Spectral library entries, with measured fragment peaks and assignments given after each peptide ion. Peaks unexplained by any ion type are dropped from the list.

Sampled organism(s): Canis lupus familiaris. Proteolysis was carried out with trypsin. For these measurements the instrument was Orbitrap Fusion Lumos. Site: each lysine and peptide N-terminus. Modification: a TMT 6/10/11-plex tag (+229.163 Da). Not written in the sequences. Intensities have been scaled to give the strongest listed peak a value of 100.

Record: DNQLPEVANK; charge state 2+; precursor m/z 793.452
227.102	7	internal PE
230.170	77	intact tag
326.171	5	internal PEV
345.197	23	b1
376.276	25	y1
431.246	4	a2
459.242	16	b2
490.319	20	y2
559.304	38	a3
561.356	20	y3
587.300	84	b3
660.425	23	y4
672.390	25	a4
683.350	6	b4-NH3
700.385	59	b4
784.448	6	precursor-H2O^2
886.523	100	y6
926.481	24	b6
999.611	13	y7
1096.582	10	b8
Confidence: 0.99

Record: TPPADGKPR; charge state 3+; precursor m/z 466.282
158.092	3	y1-NH3
175.119	9	y1
230.170	43	intact tag
255.145	16	y2-NH3
272.172	8	y2
284.124	5	internal PAD
303.223	16	a1
331.218	43	b1
381.177	16	internal PPAD
415.287	17	internal GK
428.271	2	b2
436.761	4	y6^2
460.278	2	precursor-H2O^3
554.334	2	b7-H2O^2
596.364	3	b4
601.351	2	internal ADGK
669.425	4	y4-NH3
686.451	100	y4
698.403	2	internal PADGK
711.388	15	b5
784.452	2	y5-NH3
795.454	3	internal PPADGK
872.516	5	y6
952.544	3	y7-NH3
969.569	44	y7
1048.610	8	y8-H2O
1066.622	70	y8
1125.667	14	b7
Confidence: 0.99

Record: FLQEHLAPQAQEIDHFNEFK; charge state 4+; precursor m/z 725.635
110.071	45	Imm-H
198.123	3	internal PQ-CO
200.103	6	internal QA
226.118	20	internal PQ
230.170	22	intact tag
251.150	5	internal HL
253.094	8	internal DH
267.109	5	internal EH
297.155	12	internal APQ
376.276	22	y1
377.237	9	b1
425.214	6	internal PQAQ
434.233	6	b5-NH3^2
490.323	16	b2
523.344	22	y2
554.257	8	internal PQAQE
618.382	30	b3
652.387	11	y3
682.884	4	b10^2
719.431	15	a4
746.908	4	b11^2
747.424	87	b4
749.408	5	y4-NH3
766.429	33	y4
794.897	4	y11-H2O^2
856.488	42	a5
859.428	11	y12-NH3^2
884.483	100	b5
913.497	29	y5
925.481	7	b14^2
997.566	26	b6
1050.560	15	y6
1068.603	30	b7
1165.584	16	y7
1278.672	5	y8
1293.716	9	b9
1831.922	21	y13
1902.972	4	y14
Confidence: 0.99

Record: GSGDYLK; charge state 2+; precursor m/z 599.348
136.075	7	Imm-Y
230.170	100	intact tag
287.192	8	b1
346.228	11	a2
374.224	14	b2
376.276	60	y1
431.245	9	b3
489.361	17	y2
546.272	100	b4
652.424	57	y3
709.336	23	b5
794.423	13	a6
822.419	25	b6
911.503	11	y6
Confidence: 0.99

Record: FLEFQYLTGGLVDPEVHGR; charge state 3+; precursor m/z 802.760
101.071	2	Imm-Q
110.071	2	Imm-H
120.080	15	Imm-F
136.075	31	Imm-Y
175.119	4	y1
216.098	5	internal TGG
227.103	5	internal PE
230.170	16	intact tag
232.141	5	y2
276.134	5	internal FQ
347.686	5	y6^2
352.172	5	y3-NH3
369.199	6	y3
377.238	7	b1
468.269	11	y4
490.323	8	b2
591.369	4	a3
619.366	47	b3
677.339	7	y6-NH3
694.364	100	y6
738.437	4	a4
766.435	26	b4
809.389	10	y7
866.497	5	a5
894.493	51	b5
908.456	10	y8
1029.567	4	a6
1057.559	26	b6
1078.568	4	y10
1135.586	17	y11
1170.634	4	b7
1236.639	10	y12
Confidence: 0.99